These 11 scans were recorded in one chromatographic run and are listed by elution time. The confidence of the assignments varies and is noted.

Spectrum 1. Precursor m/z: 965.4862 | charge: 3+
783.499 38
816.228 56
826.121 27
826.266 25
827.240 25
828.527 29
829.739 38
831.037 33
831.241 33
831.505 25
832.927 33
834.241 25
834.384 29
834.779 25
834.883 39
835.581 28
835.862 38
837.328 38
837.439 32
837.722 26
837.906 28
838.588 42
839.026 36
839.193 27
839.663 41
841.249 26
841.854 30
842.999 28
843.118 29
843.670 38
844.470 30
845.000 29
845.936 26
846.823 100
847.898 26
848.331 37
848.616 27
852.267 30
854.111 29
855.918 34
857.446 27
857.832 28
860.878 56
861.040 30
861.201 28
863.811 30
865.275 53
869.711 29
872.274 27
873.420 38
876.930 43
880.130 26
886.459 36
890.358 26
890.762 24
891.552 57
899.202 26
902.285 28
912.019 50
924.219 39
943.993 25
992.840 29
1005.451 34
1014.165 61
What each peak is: no assignments
Peptide call: none found

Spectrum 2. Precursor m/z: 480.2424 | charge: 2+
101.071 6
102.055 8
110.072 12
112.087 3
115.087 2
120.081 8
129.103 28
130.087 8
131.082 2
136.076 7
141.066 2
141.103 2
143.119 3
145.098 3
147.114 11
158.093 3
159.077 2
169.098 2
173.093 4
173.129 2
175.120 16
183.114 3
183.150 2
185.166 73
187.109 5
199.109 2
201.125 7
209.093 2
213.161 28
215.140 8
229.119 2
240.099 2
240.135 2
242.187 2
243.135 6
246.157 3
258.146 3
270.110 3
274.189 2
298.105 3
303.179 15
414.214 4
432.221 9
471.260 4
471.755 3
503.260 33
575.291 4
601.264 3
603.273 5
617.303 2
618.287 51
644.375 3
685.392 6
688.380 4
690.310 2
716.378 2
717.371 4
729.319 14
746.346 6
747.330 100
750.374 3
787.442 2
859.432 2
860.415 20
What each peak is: no assignments
Peptide call: none found

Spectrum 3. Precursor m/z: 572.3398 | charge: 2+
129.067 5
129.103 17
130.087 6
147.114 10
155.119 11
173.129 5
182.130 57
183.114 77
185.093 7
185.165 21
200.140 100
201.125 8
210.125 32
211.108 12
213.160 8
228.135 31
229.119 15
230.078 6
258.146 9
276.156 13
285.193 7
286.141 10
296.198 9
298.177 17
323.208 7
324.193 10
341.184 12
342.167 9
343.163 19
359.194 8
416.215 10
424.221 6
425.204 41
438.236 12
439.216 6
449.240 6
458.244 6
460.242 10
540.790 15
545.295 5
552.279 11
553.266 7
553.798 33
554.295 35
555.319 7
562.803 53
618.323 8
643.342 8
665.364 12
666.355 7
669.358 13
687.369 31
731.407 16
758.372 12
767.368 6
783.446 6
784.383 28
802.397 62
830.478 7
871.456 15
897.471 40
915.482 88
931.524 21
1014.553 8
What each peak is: y1+ +K = 147.114, y5+ = 618.323, y6+ +I = 731.407, y7+ +V = 830.478, y8+ +T = 931.524, b2+ +VL = 213.160, y1-H2O+ = 129.103, y1-NH3+ = 130.087, y2-NH3+ = 258.146, y3-NH3+ = 359.194, b3-H2O+ = 296.198, a2+ = 185.165
Peptide call: VLTVINQTQK, probability 90%
PTMs: none | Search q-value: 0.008 | Protein's organism: Homo sapiens

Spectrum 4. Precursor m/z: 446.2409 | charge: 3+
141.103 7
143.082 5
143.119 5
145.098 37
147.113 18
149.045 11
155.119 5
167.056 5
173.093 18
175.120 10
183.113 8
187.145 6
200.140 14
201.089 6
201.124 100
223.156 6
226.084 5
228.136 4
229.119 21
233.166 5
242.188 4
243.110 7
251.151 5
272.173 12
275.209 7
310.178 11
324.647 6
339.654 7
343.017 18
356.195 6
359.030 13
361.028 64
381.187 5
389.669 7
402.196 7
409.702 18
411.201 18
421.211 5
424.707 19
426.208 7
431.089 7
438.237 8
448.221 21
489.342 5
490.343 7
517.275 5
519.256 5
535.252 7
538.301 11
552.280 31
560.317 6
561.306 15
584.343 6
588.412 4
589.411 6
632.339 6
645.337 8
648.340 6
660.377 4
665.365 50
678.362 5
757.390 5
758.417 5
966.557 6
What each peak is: no assignments
Peptide call: unidentified

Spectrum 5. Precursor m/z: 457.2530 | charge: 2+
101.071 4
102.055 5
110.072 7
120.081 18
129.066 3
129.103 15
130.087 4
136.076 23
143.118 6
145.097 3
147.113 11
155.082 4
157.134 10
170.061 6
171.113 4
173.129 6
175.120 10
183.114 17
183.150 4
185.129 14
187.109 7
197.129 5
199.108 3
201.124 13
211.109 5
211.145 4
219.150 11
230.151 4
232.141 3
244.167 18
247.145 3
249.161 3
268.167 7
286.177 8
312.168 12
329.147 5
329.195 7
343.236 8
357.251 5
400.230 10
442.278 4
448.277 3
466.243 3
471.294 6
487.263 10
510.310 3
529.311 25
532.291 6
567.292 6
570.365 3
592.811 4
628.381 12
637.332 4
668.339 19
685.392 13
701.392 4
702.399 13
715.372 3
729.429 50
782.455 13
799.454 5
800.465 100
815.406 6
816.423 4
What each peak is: y1+ +K = 147.113, y2+ +P = 244.167, y3+ +L = 357.251, y4+ +N = 471.294, y5+ +V = 570.365, y6+ +D = 685.392, y1-H2O+ = 129.103, y1-NH3+ = 130.087, b2-H2O+ = 211.109, a1+ = 102.055, a2+ = 201.124
Peptide call: EVDVNLPK, probability 90%
PTMs: none | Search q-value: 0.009 | Protein's organism: Homo sapiens

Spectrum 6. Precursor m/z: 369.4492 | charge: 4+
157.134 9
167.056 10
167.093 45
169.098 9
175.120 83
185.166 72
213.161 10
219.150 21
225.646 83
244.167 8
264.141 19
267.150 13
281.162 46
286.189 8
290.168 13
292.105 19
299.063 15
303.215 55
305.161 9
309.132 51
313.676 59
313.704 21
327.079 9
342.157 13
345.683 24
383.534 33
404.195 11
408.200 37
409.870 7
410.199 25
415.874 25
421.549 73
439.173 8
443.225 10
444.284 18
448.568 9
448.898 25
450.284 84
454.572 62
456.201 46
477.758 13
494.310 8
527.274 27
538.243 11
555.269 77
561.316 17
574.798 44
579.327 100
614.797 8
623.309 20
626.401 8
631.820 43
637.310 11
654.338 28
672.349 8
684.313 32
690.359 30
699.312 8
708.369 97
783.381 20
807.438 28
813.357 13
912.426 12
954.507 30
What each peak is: no assignments
Peptide call: not identified

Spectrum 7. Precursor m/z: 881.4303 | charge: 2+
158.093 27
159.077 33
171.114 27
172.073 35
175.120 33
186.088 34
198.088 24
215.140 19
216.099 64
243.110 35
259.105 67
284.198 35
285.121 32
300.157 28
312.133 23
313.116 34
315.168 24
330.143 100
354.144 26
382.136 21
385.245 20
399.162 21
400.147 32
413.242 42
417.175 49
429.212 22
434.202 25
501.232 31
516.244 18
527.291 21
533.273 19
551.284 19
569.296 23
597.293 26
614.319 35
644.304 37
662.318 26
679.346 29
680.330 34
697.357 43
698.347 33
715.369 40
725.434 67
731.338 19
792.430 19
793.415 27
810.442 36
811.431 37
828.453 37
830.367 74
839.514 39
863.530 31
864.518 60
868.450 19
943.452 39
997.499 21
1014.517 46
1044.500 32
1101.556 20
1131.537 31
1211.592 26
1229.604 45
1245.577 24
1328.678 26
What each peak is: no assignments
Peptide call: unassigned

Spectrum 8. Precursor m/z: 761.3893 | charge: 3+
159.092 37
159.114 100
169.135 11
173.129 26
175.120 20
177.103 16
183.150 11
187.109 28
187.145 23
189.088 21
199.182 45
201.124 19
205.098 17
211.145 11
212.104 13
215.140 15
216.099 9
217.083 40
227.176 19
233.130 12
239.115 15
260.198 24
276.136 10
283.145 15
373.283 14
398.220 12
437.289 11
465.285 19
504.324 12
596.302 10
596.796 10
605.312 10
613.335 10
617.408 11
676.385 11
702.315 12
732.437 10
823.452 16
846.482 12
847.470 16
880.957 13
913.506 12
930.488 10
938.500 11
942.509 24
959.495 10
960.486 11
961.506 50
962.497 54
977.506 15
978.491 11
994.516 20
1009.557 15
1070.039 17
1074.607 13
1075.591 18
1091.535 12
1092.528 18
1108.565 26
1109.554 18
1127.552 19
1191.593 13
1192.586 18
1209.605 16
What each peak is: no assignments
Peptide call: no reliable match
Some peaks fit a peptide that may have been co-isolated: IITHPNFNGNTLDNDIMLIK, 3+, precursor 761.73. Ions: b2+ = 227.176, y2+ = 260.198, y3+ = 373.283, b4+ = 465.285, y4+ = 504.324, y5+ = 617.408, y6+ = 732.437, y8+ = 961.506, b9+ = 994.516, b11+ = 1209.605

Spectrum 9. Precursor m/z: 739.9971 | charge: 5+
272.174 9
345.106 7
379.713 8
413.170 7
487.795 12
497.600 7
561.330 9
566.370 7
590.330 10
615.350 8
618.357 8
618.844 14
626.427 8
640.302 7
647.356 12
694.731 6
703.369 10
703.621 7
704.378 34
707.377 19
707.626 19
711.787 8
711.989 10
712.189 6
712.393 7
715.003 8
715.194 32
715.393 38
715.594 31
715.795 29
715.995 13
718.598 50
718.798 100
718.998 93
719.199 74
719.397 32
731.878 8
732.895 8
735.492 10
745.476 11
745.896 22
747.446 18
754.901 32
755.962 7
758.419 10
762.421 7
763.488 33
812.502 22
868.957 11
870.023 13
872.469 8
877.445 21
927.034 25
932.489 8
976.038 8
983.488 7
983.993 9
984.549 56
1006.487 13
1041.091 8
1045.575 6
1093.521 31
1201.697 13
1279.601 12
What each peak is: no assignments
Peptide call: no reliable match

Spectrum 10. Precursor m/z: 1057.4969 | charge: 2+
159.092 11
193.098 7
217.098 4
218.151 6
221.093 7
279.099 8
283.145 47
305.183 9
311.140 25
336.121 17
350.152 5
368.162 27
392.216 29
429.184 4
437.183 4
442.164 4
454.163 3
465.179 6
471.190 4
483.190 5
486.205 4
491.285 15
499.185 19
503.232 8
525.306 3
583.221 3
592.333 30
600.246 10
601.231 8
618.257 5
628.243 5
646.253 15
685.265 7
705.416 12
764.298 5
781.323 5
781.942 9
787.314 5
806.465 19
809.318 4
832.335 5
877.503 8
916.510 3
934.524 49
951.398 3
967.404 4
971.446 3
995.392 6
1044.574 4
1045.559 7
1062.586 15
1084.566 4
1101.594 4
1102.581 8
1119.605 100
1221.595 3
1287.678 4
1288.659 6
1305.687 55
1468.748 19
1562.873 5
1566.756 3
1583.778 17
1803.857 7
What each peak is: no assignments
Peptide call: unidentified

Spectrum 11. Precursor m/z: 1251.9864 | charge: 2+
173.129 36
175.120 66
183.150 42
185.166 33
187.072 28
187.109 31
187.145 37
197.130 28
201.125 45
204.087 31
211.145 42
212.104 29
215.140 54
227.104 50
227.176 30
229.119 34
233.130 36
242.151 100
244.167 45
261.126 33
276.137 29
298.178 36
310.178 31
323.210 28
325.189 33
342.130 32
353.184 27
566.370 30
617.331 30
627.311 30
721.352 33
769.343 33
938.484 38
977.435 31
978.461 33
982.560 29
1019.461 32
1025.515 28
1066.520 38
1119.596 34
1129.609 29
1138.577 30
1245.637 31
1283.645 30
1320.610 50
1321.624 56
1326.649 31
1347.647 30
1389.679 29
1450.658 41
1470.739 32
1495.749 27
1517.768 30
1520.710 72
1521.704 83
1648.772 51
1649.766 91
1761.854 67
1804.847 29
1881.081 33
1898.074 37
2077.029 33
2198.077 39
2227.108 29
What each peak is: no assignments
Peptide call: unidentified

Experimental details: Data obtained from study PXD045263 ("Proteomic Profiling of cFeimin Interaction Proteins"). Species of origin: Homo sapiens. The protease used was trypsin. Tandem mass spectra were obtained on Orbitrap Fusion by means of HCD fragmentation.